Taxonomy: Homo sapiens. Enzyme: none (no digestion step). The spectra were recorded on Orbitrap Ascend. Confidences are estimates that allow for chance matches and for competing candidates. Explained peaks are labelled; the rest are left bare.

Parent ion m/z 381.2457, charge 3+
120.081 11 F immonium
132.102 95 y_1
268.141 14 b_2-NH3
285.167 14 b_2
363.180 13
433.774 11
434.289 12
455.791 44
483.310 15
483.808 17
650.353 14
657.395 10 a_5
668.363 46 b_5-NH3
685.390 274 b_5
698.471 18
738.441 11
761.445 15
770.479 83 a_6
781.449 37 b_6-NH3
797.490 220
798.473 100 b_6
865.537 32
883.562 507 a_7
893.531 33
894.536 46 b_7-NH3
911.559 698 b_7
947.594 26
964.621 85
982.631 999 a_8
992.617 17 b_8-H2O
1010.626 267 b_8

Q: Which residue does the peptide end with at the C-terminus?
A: L/I, leucine or isoleucine.

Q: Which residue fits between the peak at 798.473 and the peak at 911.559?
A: Gap: 113.086 | Match: leucine or isoleucine (L/I) | Residue mass: 113.084

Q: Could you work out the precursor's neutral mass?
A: Taking the proton mass 1.00728 off the m/z and then multiplying by 3 gives 1140.715 Da.

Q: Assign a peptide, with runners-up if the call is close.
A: QRFPRILVL
Chance of being right: 0.99